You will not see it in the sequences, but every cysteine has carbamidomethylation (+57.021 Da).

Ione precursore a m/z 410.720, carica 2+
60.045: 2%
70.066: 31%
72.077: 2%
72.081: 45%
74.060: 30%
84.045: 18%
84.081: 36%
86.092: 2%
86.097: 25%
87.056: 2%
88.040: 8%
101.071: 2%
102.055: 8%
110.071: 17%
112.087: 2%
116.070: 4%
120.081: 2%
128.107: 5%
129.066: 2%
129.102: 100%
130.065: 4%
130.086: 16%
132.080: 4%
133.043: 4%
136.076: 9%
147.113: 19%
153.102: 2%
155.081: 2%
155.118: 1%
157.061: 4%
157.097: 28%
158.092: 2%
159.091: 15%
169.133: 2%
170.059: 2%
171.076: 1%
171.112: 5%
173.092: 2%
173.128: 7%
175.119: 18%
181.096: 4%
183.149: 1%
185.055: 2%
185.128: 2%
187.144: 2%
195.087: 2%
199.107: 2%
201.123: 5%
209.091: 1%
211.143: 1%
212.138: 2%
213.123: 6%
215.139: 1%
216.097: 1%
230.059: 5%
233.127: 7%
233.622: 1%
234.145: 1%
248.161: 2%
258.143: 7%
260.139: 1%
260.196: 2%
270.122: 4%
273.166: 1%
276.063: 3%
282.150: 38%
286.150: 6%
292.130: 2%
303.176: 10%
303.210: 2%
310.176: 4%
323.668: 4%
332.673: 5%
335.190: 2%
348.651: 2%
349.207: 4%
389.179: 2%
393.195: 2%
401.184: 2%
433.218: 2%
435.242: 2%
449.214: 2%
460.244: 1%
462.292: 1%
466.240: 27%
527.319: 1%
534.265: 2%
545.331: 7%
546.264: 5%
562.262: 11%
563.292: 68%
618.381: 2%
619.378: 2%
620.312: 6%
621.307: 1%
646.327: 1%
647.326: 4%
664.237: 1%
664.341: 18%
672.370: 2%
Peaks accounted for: y1 +R (175.119); y2 +Q (303.176); y3 +Y (466.240); y4 +P (563.292); y4^2+ (282.150); y5 +T (664.341); y5^2+ (332.673); b2 +GV (157.097); b3 +T (258.143); y1-NH3 (158.092); y2-NH3 (286.150); y3-NH3 (449.214); y4-NH3 (546.264); y5-H2O^2+ (323.668); a2 (129.102); internal TP-CO (171.112); internal VT-CO (173.128); internal TP-H2O (181.096); internal TP (199.107); internal VT (201.123); internal YQ (292.130); internal PYQ (389.179); Imm-P (70.066); Imm-V (72.081); Imm-T (74.060); Imm-Q-NH3 (84.045); Imm-Q (101.071); Imm-R-NH3 (112.087); Imm-Y (136.076)
ID: GVTPYQR
Confidence in the match: highly likely, 95%
Alternative assignments: nothing close
PTMs: none | Monoisotopic mass: 819.4239 Da | Organism: Mytilus edulis | Precursor neutral mass: 819.425 Da

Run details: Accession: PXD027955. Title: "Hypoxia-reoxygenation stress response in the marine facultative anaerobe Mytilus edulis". The specimen is from Mytilus edulis. Experimental condition: material: digestive gland mitochondria; extract: phosphoprotein enrichment; treatment: normoxic control. Cleavage enzyme: trypsin. The peptides were measured on Q Exactive.